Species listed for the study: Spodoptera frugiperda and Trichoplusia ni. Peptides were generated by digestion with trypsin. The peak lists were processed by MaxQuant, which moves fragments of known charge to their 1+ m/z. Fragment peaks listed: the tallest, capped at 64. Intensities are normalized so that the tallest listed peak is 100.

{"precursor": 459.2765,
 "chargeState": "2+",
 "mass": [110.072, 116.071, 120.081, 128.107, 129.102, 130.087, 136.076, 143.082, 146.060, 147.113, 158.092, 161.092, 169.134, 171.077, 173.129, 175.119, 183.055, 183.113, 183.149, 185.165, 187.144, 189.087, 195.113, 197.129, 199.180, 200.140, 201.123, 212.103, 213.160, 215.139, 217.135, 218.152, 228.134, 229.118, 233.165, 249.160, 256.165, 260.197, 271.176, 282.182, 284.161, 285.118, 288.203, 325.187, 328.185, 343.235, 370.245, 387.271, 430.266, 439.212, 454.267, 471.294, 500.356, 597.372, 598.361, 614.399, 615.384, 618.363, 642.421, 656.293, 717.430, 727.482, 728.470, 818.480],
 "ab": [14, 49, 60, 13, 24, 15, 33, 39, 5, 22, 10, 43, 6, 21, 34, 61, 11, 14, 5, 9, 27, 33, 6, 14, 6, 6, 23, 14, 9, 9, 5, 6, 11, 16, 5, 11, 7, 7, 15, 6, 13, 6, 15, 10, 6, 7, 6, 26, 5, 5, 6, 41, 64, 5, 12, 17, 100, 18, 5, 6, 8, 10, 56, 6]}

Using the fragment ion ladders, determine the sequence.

Since the precursor at m/z 459.2765 has charge 2+, its neutral mass is 916.538 Da.

y ladder, starting at 19.018 for water plus a proton, read from the C-terminus:
y1 147.113: +128.095 = K
y2 260.197: +113.084 = L/I
y4 471.294: +211.097 = a gap (could be N + P, in either order)
y5 618.363: +147.069 = F
y6 717.430: +99.067 = V
y7 818.480: +101.050 = T
Step from the final y ion to the whole peptide (MH+): 99.07 = V

What the steps support is VTVF<gap 211.097>LK; they leave the rest open. Any L could be I.

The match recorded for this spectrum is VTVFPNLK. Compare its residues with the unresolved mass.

The gap of 211.097 is PN, calculated 211.096.
Whole peptide: calculated 916.538 Da, measured 916.538.

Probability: 99%
Peak annotations: 120.081 Imm-F, 471.294 y4, 173.129 a2, 129.102 y1-H2O, 201.123 b2, 147.113 y1, 618.363 y5, 130.087 y1-NH3, 183.113 b2-H2O, 325.187 int PNL, 717.430 y6, 260.197 y2, 454.267 y4-NH3, 282.182 b3-H2O, 818.480 y7